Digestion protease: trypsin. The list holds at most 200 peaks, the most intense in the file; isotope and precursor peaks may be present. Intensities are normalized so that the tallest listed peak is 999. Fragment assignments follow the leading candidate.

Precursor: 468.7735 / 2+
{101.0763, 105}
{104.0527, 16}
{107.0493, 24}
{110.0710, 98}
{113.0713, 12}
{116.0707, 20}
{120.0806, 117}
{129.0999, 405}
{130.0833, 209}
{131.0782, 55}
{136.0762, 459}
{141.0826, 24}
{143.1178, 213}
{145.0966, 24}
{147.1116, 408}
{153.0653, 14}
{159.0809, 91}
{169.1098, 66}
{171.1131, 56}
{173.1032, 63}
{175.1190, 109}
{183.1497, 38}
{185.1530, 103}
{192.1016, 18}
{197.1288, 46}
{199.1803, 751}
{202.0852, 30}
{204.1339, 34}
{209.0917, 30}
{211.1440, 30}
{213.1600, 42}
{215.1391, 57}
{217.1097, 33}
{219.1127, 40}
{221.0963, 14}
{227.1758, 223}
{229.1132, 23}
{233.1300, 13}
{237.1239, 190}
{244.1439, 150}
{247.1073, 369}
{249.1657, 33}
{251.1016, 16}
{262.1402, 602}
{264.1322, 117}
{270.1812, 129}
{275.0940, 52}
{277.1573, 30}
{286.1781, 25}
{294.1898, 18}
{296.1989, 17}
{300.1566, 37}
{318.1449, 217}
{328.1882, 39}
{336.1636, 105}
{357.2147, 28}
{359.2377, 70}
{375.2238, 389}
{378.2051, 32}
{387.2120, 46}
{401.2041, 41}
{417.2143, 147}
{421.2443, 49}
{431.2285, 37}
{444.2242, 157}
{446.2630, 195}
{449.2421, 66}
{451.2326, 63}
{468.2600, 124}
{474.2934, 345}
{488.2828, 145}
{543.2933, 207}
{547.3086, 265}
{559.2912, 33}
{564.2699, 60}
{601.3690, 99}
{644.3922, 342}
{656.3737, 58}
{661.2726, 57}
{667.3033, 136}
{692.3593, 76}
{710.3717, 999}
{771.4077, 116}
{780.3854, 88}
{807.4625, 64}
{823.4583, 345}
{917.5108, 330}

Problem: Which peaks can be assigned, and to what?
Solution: y1 (147.1116), y2 (262.1402), y3 (375.2238), y4 (446.2630), y5 (547.3086), y6 (710.3717), y7 (823.4583), b2 (227.1758), y3-H2O (357.2147), y6-H2O (692.3593), a2 (199.1803), internal LY (277.1573), internal TAL (286.1781), internal ALD (300.1566), internal LYT (378.2051), internal TALD (401.2041), internal LYTA (449.2421), Imm-Y (136.0762)

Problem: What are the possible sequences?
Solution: {"ILYTALDK": 0.99}

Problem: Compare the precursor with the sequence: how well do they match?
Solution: Theory gives m/z 468.7737; the error is then -0.4 ppm.

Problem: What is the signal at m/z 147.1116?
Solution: The m/z 147.1116 peak is y1, meaning the last residue (K), charge 1+.